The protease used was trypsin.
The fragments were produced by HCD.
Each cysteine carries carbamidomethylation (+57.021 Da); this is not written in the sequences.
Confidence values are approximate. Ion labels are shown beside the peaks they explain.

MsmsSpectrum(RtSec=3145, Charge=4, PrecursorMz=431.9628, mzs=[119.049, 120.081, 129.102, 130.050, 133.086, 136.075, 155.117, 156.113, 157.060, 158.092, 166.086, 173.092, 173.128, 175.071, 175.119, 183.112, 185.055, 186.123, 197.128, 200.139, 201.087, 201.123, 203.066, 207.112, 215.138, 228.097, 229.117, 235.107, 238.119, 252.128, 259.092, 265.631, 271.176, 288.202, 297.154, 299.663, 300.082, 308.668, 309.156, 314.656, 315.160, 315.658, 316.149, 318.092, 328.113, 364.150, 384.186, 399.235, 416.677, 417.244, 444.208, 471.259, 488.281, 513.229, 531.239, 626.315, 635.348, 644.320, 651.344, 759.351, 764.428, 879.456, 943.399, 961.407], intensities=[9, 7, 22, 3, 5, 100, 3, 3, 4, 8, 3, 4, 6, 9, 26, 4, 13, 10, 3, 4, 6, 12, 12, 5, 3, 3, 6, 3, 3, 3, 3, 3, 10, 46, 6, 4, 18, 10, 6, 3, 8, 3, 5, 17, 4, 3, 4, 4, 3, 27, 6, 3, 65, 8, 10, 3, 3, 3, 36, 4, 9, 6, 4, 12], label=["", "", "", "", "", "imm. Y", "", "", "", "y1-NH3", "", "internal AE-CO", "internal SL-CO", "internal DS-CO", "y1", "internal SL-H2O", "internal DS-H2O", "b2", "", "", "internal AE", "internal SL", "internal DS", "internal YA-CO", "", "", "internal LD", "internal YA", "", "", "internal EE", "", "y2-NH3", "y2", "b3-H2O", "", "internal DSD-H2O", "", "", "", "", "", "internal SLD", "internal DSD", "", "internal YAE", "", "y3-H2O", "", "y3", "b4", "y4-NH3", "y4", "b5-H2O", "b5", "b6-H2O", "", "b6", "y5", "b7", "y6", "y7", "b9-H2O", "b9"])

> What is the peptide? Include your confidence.
GKEESLDSDLYAELR [99%]

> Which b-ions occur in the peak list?
b2, b4, b5, b6, b7 and b9.

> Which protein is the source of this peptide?
Platelet basic protein (PPBP, P02775), residues 48 to 62.

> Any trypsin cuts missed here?
1: after K2.